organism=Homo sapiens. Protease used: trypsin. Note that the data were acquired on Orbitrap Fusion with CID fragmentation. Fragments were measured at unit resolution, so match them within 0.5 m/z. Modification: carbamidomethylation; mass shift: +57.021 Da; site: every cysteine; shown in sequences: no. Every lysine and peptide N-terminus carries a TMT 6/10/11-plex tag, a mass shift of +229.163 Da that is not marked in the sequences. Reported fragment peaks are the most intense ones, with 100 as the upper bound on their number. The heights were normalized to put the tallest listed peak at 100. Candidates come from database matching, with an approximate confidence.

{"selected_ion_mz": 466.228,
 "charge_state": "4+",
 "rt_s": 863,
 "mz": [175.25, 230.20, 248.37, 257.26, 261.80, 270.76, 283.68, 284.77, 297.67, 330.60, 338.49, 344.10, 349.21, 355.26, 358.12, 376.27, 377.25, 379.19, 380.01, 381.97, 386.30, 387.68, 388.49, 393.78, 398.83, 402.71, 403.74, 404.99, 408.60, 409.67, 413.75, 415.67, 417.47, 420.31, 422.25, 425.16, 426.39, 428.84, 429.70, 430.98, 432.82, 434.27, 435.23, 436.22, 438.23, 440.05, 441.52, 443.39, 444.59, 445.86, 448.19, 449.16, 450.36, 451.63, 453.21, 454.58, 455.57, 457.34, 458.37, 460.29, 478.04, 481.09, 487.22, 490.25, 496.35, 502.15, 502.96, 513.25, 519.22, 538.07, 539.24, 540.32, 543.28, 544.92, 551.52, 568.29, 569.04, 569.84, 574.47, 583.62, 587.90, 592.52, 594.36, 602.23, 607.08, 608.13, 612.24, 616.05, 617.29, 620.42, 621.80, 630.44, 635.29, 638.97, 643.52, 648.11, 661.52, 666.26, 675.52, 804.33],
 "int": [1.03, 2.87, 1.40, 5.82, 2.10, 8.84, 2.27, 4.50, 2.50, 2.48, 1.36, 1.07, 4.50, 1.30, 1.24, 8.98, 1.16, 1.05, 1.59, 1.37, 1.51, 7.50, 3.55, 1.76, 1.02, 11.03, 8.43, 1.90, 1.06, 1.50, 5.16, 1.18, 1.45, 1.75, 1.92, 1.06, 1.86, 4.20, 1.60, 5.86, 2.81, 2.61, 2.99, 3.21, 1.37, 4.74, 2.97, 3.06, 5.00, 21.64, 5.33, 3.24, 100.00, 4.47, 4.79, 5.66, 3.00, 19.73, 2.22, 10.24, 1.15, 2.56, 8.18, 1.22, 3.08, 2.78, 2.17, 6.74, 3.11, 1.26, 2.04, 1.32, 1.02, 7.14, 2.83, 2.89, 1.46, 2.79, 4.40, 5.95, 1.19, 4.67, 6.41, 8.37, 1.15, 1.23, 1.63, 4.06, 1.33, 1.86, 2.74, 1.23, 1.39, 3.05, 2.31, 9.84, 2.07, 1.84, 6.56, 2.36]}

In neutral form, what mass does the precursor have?
Neutral mass: 1860.883 Da; formula: (m/z − 1.00728) × 4.

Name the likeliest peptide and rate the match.
NSHEEM(+15.99)DNFHK (0.99)

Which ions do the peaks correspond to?
y1 at 376.27, y1 isotope at 377.25, b6 2+ at 487.22, y2 at 513.25, b3 at 568.29, b8 2+ at 602.23, y8 2+ at 648.11

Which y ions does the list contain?
y1, y2 and y8.